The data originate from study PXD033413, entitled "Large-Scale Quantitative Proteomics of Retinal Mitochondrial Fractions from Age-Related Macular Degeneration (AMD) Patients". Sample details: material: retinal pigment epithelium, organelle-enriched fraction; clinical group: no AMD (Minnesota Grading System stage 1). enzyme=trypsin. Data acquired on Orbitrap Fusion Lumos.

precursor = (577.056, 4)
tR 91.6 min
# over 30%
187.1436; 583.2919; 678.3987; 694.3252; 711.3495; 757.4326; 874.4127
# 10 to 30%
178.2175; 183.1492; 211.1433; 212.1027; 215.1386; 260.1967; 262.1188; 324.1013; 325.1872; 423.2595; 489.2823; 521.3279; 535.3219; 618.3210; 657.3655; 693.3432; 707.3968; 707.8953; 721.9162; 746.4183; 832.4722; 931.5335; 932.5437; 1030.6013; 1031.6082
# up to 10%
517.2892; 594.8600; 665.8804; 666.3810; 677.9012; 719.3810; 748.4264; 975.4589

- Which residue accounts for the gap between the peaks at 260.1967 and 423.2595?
  For a gap of 163.0628, the match is tyrosine (Y), with residue mass 163.0633.

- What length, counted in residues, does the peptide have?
  Length: 18 residues.

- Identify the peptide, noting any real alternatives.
  1. KFNVEKPLIFNTYQC(cam)YLK | 99%

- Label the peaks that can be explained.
  711.3495 -> y5, 694.3252 -> y5-NH3, 583.2919 -> y4, 874.4127 -> y6, 707.8953 -> b12-NH3^2+, 707.3968 -> b12-H2O^2+, 618.3210 -> b5, 260.1967 -> y2, 489.2823 -> b4, 423.2595 -> y3, 262.1188 -> internal FN, 657.3655 -> b11-NH3^2+, 535.3219 -> b9^2+, 324.1013 -> internal C(cam)Y, 183.1492 -> internal PL-CO, 746.4183 -> b6, 211.1433 -> internal PL, 666.3810 -> b11^2+ isotope, 665.8804 -> b11^2+, 975.4589 -> y7

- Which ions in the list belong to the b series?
  b4, b5, b6, b9 and b11.

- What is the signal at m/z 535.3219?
  Peak at m/z 535.3219, assigned b9^2+: the first 9 residues (KFNVEKPLI), charge 2+.